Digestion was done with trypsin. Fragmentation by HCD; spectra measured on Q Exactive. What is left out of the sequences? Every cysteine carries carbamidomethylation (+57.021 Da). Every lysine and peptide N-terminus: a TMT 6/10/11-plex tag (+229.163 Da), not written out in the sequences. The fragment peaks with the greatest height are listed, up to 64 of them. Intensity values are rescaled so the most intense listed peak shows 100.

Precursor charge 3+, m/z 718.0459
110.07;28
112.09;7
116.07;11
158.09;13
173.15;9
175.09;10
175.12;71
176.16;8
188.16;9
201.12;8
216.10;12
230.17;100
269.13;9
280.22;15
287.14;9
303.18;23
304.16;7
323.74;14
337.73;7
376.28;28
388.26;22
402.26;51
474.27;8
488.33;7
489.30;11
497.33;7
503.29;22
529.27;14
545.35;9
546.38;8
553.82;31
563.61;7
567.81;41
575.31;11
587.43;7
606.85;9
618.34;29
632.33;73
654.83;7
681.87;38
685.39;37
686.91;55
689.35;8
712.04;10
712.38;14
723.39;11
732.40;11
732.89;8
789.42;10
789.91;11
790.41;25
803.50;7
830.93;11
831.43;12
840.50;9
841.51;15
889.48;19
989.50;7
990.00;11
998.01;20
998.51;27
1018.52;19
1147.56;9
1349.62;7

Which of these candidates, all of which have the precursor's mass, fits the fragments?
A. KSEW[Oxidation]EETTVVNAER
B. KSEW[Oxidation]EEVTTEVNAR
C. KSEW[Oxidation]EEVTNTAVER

It's C: KSEW[Oxidation]EEVTNTAVER. Matched b and y ions per candidate: 14 for A, 17 for B and 20 for C.

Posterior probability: 0.90
Identified fragments: tag ion 230.17, b6++ 632.33, y1+ 175.12, b3++ 402.26, b5++ 567.81, b7++ 681.87, y7+ 790.41, b4++ 503.29, y9+ 1018.52, y8+ 889.48, precursor-NH3+++ 712.38, y1-NH3+ 158.09, int(TN) 216.10, b10-NH3++ 831.43, b8-H2O++ 723.39, b9++ M+1 789.91, b10-H2O++ 830.93, y5+ 575.31, b8++ 732.40, b9++ 789.42, precursor-H2O+++ 712.04, y2-NH3+ 287.14, y10+ 1147.56, y4+ 474.27, y6+ 689.35, int(VT) 201.12, imm. R-NH3 112.09, b1+ 587.43, y11+ 1349.62, y2+ 304.16, b2++ 337.73, b3+ 803.50